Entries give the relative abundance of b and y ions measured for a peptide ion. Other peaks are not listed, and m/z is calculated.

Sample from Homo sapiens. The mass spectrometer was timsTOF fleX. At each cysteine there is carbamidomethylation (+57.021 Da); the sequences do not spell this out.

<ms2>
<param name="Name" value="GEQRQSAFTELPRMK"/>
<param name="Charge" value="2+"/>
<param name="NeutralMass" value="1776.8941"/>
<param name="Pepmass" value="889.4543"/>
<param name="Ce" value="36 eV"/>
<mz_array>686.322 757.359 874.482 904.427 1021.550 1092.587</mz_array>
<intensity_array>761 866 537 851 299 1000</intensity_array>
<assignment>"b6" "b7" "y7" "b8" "y8" "y9"</assignment>
</ms2>

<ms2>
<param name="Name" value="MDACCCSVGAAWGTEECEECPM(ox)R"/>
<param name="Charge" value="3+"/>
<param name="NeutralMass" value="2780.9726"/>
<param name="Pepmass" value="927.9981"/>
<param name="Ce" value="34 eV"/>
<mz_array>419.207 579.238 678.747 707.258 708.280 798.204 800.297 835.816 837.323 885.236 899.845 949.379 984.304 997.354 1072.911 1112.363 1126.396 1183.400 1255.439 1369.479 1426.501 1527.548</mz_array>
<intensity_array>417 340 641 680 553 573 553 1000 281 417 398 553 534 534 553 728 281 214 388 330 388 184</intensity_array>
<assignment>"y3" "y4" "y10²⁺" "y11²⁺" "y5" "b6" "y12²⁺" "y13²⁺" "y6" "b7" "y15²⁺" "y16²⁺" "b8" "y7" "y18²⁺" "b10" "y8" "b11" "y9" "b12" "b13" "b14"</assignment>
</ms2>

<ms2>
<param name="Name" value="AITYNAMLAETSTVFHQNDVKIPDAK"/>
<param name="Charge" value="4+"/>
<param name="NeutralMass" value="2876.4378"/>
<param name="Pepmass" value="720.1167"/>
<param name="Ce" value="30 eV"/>
<mz_array>430.230 449.239 543.314 563.282 632.836 634.320 706.370 755.904 765.360 806.428 885.504 949.481 964.989 1000.508 1057.050 1158.089 1215.110</mz_array>
<intensity_array>607 551 472 697 607 472 899 214 584 775 225 382 629 483 1000 416 663</intensity_array>
<assignment>"y4" "b4" "y5" "b5" "y11²⁺" "b6" "y12²⁺" "y13²⁺" "b7" "y14²⁺" "y8" "b9" "y17²⁺" "y18²⁺" "y19²⁺" "y21²⁺" "y22²⁺"</assignment>
</ms2>

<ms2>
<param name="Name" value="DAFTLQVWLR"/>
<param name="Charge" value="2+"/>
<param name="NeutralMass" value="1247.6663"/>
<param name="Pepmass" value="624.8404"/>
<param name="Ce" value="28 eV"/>
<mz_array>334.140 435.187 474.282 573.351 676.330 701.409 775.398 814.493 915.541</mz_array>
<intensity_array>692 564 1000 910 577 436 833 487 769</intensity_array>
<assignment>"b3" "b4" "y3" "y4" "b6" "y5" "b7" "y6" "y7"</assignment>
</ms2>

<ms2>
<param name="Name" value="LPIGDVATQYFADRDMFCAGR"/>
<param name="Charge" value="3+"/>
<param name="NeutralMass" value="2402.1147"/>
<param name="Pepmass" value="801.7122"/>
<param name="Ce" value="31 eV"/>
<mz_array>381.250 496.277 506.726 595.345 599.758 666.382 741.317 818.853 869.377 895.488 904.896 954.430 1011.943 1040.454 1096.996 1145.523</mz_array>
<intensity_array>230 264 931 356 609 942 759 103 1000 782 793 805 391 655 747 851</intensity_array>
<assignment>"b4" "b5" "y8²⁺" "b6" "y10²⁺" "b7" "y6" "y13²⁺" "y14²⁺" "b9" "y15²⁺" "y16²⁺" "y17²⁺" "y18²⁺" "y19²⁺" "y20²⁺"</assignment>
</ms2>